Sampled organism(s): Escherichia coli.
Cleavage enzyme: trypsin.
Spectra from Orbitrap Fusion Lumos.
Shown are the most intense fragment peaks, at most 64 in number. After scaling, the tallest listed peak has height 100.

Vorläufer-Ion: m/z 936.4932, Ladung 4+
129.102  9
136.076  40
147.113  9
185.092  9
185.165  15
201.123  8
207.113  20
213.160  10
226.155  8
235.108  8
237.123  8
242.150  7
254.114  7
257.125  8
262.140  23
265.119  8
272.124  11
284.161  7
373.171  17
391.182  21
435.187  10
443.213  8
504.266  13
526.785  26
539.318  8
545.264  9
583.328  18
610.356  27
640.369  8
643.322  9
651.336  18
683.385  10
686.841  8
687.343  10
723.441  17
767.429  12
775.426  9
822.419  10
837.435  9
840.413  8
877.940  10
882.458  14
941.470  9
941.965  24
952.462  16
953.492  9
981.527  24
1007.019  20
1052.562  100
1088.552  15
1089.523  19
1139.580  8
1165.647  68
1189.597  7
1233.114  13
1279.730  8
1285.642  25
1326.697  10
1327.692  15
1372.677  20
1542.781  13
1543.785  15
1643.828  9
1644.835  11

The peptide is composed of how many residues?
Peptide length = 34 residues.

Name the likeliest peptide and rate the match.
VLDDPKVDVAIISTTYIQQTGLSPVHDSVFIEDK (confidence 99%)

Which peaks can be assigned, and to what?
y1-H2O	129.10
imm(Y)	136.08
y1	147.11
int SP	185.09
a2	185.17
int IS	201.12
b2	213.16
int PK	226.16
int TY-CO	237.12
int IQ	242.15
int QQ	257.13
y2	262.14
int TY	265.12
int SPV	284.16
y3-H2O	373.17
y3	391.18
b4	443.21
y4	504.27
b10²⁺	526.79
int PKVDV	539.32
y9²⁺	545.26
b11²⁺	583.33
int PKVDVA	610.36
y11²⁺	643.32
y5	651.34
b13²⁺	683.39
y12²⁺	686.84
y12²⁺ iso1	687.34
b7	767.43
b15-H2O²⁺	775.43
y15²⁺	822.42
y7	837.44
y16-NH3²⁺	877.94
b8	882.46
y17-H2O²⁺	941.47
y17-NH3²⁺	941.97
y8	952.46
b9	981.53
y18²⁺	1007.02
b10	1052.56
y19²⁺	1088.55
y9	1089.52
b11	1165.65
y21²⁺	1189.60
y22²⁺	1233.11
y11	1285.64
y12	1372.68
y14	1542.78
y14 iso1	1543.79
y15	1643.83
y15 iso1	1644.84

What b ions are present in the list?
b2, b4, b7, b8, b9, b10, b11 and b13.

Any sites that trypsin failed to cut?
1; cleavage was missed after K6.

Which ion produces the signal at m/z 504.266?
Peak m/z 504.266 -> y4: the last 4 residues (IEDK), charge 1+.